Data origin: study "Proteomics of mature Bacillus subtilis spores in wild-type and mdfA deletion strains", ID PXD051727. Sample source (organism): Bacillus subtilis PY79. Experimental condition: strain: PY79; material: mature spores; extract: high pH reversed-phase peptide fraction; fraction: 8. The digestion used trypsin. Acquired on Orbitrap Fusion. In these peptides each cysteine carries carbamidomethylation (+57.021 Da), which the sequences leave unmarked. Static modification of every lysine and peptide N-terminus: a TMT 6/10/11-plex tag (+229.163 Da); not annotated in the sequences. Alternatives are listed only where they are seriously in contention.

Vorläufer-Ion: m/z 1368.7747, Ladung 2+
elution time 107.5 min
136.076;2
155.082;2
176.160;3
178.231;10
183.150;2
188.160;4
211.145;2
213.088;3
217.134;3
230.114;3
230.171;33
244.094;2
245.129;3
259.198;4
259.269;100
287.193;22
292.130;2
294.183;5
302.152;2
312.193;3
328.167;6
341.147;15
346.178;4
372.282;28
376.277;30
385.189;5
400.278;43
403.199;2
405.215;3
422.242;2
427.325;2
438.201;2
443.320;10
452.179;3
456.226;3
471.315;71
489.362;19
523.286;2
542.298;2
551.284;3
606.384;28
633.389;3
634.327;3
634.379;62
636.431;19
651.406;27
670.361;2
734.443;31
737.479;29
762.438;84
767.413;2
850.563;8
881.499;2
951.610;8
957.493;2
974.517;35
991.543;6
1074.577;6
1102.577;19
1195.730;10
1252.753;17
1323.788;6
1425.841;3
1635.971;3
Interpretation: GIAYQPDQPLTAGPFTITFLK
Confidence: confident
Could also be: -
PTMs: only the fixed ones
Calculated monoisotopic mass: 2735.5304 Da
Precursor mass error: +1.6 ppm
Bond coverage: 16 of 20
Species: Bacillus subtilis
Order taken from the database: P6-D7, P9-T11, P14-F15
Peak identities:
immonium Y	136.076
int GP	155.082
int PL-CO	183.150
int PL	211.145
int PD	213.088
int PF-CO	217.134
int TAG	230.114
intact tag	230.171
int DQ	244.094
int PF	245.129
a1+	259.198
b1+	287.193
int YQ	292.130
int PLT-H2O	294.183
int GPF	302.152
int PLT	312.193
int PFT-H2O	328.167
int QPD	341.147
int PFT	346.178
a2+	372.282
y1+	376.277
b2+	400.278
int GPFT	403.199
int PDQP	438.201
a3+	443.320
b3+	471.315
y2+	489.362
int PDQPL	551.284
a4+	606.384
b4+	634.379
y3+	636.431
a5+	734.443
y4+	737.479
b5+	762.438
y5+	850.563
y6+	951.610
b7-NH3+	957.493
b7+	974.517
a8+	1074.577
b8+	1102.577
y8+	1195.730
y9+	1252.753
y10+	1323.788